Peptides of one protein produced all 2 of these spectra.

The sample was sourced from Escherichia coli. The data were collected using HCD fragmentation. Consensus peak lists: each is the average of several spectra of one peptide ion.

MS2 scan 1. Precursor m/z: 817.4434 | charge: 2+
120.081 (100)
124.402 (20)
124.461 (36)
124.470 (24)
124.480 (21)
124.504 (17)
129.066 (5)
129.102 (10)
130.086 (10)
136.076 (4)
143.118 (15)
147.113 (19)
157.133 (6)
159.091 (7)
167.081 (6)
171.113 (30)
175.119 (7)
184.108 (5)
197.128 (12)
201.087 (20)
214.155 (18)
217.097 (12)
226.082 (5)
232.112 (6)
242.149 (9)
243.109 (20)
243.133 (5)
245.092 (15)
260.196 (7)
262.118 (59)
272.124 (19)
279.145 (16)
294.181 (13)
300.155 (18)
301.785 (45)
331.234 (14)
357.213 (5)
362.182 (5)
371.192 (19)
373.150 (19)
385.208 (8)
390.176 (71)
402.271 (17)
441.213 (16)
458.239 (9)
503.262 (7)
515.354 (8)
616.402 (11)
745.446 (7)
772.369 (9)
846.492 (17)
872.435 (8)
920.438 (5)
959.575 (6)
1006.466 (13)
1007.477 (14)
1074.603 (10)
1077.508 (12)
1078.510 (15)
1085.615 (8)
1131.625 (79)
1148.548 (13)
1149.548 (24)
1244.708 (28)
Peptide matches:
#1 FNQIGS(fo)LTETLAAIK - almost certain, 99%
Fragment annotation: 147.113 y1 +K, 260.196 y2 +I, 331.234 y3 +A, 402.271 y4 +A, 515.354 y5 +L, 616.402 y6 +T, 745.446 y7 +E, 846.492 y8 +T, 959.575 y9 +L, 1074.603 y10 +S(fo), 1131.625 y11 +G, 1244.708 y12 +I, 262.118 b2 +FN, 390.176 b3 +Q, 503.262 b4 +I, 129.102 y1-H2O, 130.086 y1-NH3, 245.092 b2-NH3, 373.150 b3-NH3, 362.182 a3, 143.118 int(IG-CO), 171.113 int(IG), 214.155 int(QI-CO), 242.149 int(QI), 243.109 int(NQ), 357.213 int(TLAA), 120.081 imm F

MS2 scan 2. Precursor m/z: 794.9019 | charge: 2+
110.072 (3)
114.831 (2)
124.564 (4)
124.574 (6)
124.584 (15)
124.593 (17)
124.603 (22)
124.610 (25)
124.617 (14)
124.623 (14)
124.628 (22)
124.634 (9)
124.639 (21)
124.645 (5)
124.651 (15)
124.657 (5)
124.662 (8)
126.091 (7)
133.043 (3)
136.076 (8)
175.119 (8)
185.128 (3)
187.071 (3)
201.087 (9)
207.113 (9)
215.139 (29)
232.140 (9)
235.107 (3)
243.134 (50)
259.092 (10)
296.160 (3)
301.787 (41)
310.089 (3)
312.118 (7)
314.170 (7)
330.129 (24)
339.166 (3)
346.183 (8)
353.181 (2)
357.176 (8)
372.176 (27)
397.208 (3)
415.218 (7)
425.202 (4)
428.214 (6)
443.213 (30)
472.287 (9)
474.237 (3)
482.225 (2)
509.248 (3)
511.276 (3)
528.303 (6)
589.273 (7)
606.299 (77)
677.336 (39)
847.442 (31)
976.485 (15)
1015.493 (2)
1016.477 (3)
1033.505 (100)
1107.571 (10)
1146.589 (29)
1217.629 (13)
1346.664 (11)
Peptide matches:
#1 IEEALGEK(ac)APYNGR - almost certain, 99%
Fragment annotation: 175.119 y1 +R, 232.140 y2 +G, 346.183 y3 +N, 509.248 y4 +Y, 606.299 y5 +P, 677.336 y6 +A, 847.442 y7 +K(ac), 976.485 y8 +E, 1033.505 y9 +G, 1146.589 y10 +L, 1217.629 y11 +A, 1346.664 y12 +E, 243.134 b2 +IE, 372.176 b3 +E, 443.213 b4 +A, 589.273 y5-NH3, 1015.493 y9-H2O, 1016.477 y9-NH3, 425.202 b4-H2O, 215.139 a2, 415.218 a4, 185.128 int(AL), 187.071 int(GE), 201.087 int(EA), 259.092 int(EE), 296.160 int(EAL-H2O), 312.118 int(EEA-H2O), 314.170 int(EAL), 330.129 int(EEA), 339.166 int(GEK(ac)-H2O), 357.176 int(GEK(ac)), 428.214 int(GEK(ac)A), 126.091 imm K(ac)-NH3, 136.076 imm Y

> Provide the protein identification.
Enolase (eno, P0A6P9).

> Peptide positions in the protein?
FNQIGSLTETLAAIK (343-357), IEEALGEKAPYNGR (412-425).

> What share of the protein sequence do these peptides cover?
The peptides cover 29 of the 432 residues, i.e. 7%.